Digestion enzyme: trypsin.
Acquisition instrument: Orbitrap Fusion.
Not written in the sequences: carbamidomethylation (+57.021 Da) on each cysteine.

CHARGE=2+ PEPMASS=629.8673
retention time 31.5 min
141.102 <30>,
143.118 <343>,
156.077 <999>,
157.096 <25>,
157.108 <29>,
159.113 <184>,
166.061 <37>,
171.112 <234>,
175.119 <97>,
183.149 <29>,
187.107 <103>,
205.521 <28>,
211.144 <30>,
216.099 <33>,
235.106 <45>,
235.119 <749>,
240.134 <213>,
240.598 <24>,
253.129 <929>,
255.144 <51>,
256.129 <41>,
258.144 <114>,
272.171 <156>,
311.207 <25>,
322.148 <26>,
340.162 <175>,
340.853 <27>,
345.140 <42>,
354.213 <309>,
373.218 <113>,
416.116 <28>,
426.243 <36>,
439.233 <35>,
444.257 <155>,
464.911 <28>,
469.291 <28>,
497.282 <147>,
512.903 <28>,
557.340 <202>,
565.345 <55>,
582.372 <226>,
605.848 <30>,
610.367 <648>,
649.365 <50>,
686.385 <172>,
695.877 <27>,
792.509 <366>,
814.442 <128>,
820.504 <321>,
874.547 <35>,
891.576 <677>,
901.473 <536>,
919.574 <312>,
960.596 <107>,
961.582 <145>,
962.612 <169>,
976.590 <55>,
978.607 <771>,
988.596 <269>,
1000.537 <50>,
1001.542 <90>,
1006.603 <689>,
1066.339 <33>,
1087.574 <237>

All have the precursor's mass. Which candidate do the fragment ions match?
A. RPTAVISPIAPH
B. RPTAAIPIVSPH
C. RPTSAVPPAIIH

Choice B, RPTAAIPIVSPH. Matched fragment ions of the b and y series: 4 for A, 12 for B and 1 for C.

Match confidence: 99%
Assignments:
| m/z | ion |
|---|---|
| 156.077 | y1 |
| 253.129 | y2 |
| 978.607 | a10 |
| 235.119 | y2-H2O |
| 1006.603 | b10 |
| 891.576 | a9 |
| 610.367 | b6 |
| 792.509 | a8 |
| 820.504 | b8 |
| 919.574 | b9 |
| 354.213 | b7²⁺ |
| 988.596 | b10-H2O |
| 582.372 | a6 |
| 159.113 | internal-VS-CO |
| 340.162 | y3 |
| 497.282 | b5 |
| 187.107 | internal-VS |
| 649.365 | y6 |
| 426.243 | b4 |
| 439.233 | y4 |
| 211.144 | internal-IP |
| 183.149 | internal-IP-CO |
| 469.291 | a5 |
| 322.148 | y3-H2O |